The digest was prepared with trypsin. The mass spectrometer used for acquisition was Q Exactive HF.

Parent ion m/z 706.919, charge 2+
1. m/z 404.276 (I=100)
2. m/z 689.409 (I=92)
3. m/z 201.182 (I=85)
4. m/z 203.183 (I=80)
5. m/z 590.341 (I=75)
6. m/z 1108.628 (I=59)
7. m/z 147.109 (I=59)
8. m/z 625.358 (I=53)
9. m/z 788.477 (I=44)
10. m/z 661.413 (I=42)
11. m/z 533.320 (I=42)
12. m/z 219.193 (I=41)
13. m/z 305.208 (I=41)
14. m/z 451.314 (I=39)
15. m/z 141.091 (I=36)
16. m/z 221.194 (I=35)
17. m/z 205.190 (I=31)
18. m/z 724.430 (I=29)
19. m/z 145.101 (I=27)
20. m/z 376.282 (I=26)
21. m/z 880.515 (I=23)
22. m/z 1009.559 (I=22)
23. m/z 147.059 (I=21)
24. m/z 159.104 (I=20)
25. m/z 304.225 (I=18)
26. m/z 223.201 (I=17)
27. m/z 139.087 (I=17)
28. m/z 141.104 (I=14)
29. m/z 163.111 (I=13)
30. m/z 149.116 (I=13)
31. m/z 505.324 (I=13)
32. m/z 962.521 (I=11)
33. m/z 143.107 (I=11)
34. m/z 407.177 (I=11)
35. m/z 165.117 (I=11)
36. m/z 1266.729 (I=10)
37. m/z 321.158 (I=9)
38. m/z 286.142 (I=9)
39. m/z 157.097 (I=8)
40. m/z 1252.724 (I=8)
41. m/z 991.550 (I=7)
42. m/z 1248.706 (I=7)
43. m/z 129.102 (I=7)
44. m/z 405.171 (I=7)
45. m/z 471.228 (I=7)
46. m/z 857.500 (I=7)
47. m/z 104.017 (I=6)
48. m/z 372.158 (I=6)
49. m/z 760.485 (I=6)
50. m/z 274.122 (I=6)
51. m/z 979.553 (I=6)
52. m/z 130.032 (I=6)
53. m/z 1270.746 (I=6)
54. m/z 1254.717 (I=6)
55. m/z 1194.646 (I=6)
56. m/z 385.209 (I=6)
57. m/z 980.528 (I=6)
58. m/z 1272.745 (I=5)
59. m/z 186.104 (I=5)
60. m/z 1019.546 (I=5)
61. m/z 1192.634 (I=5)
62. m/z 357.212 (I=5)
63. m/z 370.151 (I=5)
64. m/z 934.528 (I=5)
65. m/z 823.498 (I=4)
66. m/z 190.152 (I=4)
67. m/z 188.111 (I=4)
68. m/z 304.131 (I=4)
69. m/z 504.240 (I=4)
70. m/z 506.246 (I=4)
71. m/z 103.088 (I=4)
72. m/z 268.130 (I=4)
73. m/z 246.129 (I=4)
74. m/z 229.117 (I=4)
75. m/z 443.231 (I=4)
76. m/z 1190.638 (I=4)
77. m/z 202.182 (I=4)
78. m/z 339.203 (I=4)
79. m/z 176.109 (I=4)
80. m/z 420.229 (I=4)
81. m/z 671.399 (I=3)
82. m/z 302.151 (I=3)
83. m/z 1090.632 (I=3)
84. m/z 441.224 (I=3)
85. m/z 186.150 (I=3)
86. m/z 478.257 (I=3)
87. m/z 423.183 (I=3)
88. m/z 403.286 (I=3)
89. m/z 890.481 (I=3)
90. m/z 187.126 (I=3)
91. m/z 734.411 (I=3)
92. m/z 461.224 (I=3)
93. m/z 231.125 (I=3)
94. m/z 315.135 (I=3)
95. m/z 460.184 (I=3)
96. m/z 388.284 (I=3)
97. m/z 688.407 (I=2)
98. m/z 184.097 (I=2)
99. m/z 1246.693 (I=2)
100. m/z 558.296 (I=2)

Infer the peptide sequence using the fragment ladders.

The neutral mass is 1411.823 Da for the 2+ precursor at m/z 706.919.

y series | from C-terminus | start H2O + H+ (19.018):
y1 451.314: +432.296 = K(+304.21)
y? 625.358: +174.044 = a gap, not read here
y? 724.430: +99.072 = V
y? 823.498: +99.068 = V
y? 880.515: +57.017 = G
y? 1009.559: +129.044 = E
From: last y ion; to: whole peptide (MH+); difference: 403.27 = V with the terminal +304.21

b-ion series, N-terminus onward, starting at 1.007 (a proton):
b1 404.276: +403.269 = V with the terminal +304.21
b2 533.320: +129.044 = E
b3 590.341: +57.021 = G
b4 689.409: +99.068 = V
b5 788.477: +99.068 = V
b? 962.521: +174.044 = a gap, not read here
Taking water and the last b ion from MH+ leaves 432.30 = K(+304.21)

Result: [iTRAQ8plex]-VEGVV{174.044}K[iTRAQ8plex], incomplete where a mass is shown.

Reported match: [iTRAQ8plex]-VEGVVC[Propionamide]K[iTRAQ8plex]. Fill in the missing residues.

C[Propionamide] accounts for the 174.044 gap (calc. 174.046).
Peptide mass: 1411.832 Da (calculated).

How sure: probable, 90%
Peak assignments:
305.208  cleaved tag
376.282  a_1
385.209  internal EGVV
404.276  b_1
451.314  y_1
505.324  a_2
533.320  b_2
590.341  b_3
625.358  y_2
661.413  a_4
671.399  b_4-H2O
689.409  b_4
724.430  y_3
760.485  a_5
788.477  b_5
823.498  y_4
880.515  y_5
934.528  a_6
962.521  b_6
991.550  y_6-H2O
1009.559  y_6